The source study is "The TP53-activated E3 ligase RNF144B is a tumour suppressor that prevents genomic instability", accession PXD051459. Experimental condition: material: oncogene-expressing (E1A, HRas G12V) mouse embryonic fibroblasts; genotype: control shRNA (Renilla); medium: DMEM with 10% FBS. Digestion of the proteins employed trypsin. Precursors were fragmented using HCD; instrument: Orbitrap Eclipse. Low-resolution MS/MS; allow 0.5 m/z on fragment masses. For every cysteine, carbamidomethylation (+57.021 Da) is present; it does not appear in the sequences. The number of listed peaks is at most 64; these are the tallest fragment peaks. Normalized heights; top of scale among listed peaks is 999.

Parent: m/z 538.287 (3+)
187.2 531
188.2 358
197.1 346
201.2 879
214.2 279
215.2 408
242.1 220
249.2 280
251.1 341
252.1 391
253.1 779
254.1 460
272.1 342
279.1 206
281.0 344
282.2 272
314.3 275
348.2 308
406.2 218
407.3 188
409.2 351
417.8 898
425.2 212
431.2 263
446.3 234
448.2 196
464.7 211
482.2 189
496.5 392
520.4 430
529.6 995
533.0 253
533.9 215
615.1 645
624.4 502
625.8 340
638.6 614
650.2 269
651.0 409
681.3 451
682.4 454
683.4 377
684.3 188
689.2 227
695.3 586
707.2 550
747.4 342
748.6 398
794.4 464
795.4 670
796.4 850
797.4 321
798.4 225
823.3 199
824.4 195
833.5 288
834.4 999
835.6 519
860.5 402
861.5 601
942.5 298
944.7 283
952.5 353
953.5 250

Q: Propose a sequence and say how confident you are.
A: SLLAYLEQAGASPHR - confident, 99%

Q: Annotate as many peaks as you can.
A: 409.2 = y3; 496.5 = y4; 624.4 = y6; 695.3 = y7; 348.2 = y7++; 823.3 = y8; 952.5 = y9; 615.1 = y11++; 650.2 = y12++; 707.2 = y13++; 201.2 = b2; 314.3 = b3; 953.5 = y9 iso1

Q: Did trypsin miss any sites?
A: Missed cleavages: none.

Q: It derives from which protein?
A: Vacuolar protein sorting-associated protein 18 homolog (Vps18, Q8R307), residues 678 to 692.